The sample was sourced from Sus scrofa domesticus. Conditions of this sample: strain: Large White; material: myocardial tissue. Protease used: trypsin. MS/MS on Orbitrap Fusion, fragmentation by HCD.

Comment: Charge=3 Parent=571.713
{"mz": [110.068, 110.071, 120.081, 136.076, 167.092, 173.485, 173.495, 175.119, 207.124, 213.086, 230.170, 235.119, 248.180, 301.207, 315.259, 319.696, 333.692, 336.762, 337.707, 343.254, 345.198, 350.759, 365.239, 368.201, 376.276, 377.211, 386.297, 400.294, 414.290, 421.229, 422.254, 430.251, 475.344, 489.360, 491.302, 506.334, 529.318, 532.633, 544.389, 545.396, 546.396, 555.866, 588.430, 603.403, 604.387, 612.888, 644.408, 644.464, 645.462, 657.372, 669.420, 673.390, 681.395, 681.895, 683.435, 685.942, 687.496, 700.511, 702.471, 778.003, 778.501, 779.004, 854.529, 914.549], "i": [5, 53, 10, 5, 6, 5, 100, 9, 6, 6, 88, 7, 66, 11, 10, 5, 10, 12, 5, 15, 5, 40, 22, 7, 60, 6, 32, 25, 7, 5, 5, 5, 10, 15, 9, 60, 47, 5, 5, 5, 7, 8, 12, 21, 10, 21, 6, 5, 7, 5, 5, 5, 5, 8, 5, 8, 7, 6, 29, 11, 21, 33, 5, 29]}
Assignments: y1 = 376.276, y2 = 489.360, y3 = 603.403, y4 = 702.471, y6 = 914.549, y8 2+ = 685.942, b1 = 343.254, b2 = 700.511, b2 2+ = 350.759, b3 2+ = 400.294, b5 2+ = 506.334, b6 2+ = 555.866, b7 2+ = 612.888, a1 = 315.259, tag ion = 230.170
Best hit: (tmt)-IK(tmt)VPDVNIK(tmt) [0.99]
PTMs: a TMT 6/10/11-plex tag on the N-terminus, a TMT 6/10/11-plex tag on K2 and a TMT 6/10/11-plex tag on K9 | Theoretical neutral mass: 1712.1169 Da | Matched intensity: 40% | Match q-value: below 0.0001